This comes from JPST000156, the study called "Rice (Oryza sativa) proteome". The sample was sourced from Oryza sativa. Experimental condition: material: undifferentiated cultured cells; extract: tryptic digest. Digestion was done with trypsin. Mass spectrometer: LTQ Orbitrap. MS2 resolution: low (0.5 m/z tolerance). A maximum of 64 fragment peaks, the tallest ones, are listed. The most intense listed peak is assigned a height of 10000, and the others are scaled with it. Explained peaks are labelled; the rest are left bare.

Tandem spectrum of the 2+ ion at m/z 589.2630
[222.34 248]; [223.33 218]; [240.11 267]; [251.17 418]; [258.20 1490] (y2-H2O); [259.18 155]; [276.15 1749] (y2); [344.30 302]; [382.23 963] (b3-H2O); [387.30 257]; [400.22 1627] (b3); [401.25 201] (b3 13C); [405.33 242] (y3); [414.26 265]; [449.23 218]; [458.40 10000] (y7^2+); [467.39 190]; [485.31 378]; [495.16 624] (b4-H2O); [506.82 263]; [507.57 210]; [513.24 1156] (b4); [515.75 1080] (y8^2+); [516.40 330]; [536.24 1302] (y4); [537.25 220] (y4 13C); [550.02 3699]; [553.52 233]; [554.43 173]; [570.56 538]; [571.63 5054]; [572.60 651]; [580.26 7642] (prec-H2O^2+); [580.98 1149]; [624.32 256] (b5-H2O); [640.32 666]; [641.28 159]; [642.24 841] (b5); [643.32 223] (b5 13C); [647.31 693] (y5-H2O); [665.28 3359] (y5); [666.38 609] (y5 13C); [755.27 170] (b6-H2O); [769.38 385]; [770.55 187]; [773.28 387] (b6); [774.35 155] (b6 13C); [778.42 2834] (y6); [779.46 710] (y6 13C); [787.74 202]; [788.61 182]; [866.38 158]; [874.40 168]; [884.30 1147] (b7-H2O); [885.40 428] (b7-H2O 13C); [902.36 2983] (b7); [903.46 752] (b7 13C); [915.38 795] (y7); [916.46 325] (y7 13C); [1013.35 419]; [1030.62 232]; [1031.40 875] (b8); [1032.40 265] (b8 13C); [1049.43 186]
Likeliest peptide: FDHIEMEEK (0.99)
Monoisotopic mass: 1176.5121 Da | Mass error: -0.6 ppm | Share of listed intensity explained: 72% | Cleavages seen: 8 of 8 | Protein match: Heat shock protein (Os01g0180800, A0A8J8XXV6) | Protein's organism: Oryza sativa | Observed mass: 1176.511 Da